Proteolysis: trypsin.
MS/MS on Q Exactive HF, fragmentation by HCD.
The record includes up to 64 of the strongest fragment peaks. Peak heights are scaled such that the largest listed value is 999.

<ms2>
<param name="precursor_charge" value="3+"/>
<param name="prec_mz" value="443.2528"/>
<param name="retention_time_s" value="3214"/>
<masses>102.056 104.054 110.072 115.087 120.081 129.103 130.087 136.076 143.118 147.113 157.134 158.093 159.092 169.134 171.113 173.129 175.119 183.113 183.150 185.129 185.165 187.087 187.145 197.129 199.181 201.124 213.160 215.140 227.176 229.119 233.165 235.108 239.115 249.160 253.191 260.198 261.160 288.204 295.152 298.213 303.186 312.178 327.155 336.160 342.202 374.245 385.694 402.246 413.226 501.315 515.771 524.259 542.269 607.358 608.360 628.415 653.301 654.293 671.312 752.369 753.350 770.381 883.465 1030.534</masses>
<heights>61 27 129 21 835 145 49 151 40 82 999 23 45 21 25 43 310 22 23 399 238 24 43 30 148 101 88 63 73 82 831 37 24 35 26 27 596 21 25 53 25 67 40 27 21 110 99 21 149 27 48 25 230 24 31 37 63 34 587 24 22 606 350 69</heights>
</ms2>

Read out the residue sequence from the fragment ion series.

The uncharged mass of the precursor at m/z 443.2528 (3+) is 1326.737 Da.

y ions in order from the C-terminus, measured from water plus a proton (19.018):
y1 175.119: +156.101 = R
y2 312.178: +137.059 = H
y3 413.226: +101.048 = T
y4 542.269: +129.043 = E
y5 671.312: +129.043 = E
y6 770.381: +99.069 = V
y7 883.465: +113.084 = L/I
y8 1030.534: +147.069 = F
Gap from the last y ion to MH+: 297.21 = a stretch of undetermined residues

b ions read from the N-terminal end; the starting point is a proton (1.007):
b2 185.129: +184.122 = a gap, perhaps A + L/I
b3 298.213: +113.084 = L/I

The steps fix [gap 184.122]LFLVEETHR, where a mass stands for residues that they leave open. Leu and Ile weigh the same, so both are written L.

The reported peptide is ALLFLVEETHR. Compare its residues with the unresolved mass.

The gap of 184.122 is AL, calculated 184.121.
Peptide mass: 1326.730 Da (calculated).

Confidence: high, 99%
Explained peaks: 175.119 (y1), 312.178 (y2), 413.226 (y3), 542.269 (y4), 671.312 (y5), 336.160 (y5++), 770.381 (y6), 385.694 (y6++), 883.465 (y7), 1030.534 (y8), 515.771 (y8++), 185.129 (b2), 298.213 (b3), 158.093 (y1-NH3), 295.152 (y2-NH3), 524.259 (y4-H2O), 653.301 (y5-H2O), 327.155 (y5-H2O++), 752.369 (y6-H2O), 753.350 (y6-NH3), 157.134 (a2), 185.165 (internal LV-CO), 199.181 (internal LL-CO), 201.124 (internal VE-CO), 213.160 (internal LV), 227.176 (internal LL), 229.119 (internal VE), 233.165 (internal LF-CO), 239.115 (internal TH), 261.160 (internal LF), 342.202 (internal LVE), 374.245 (internal LLF), 102.056 (immonium E), 110.072 (immonium H), 120.081 (immonium F)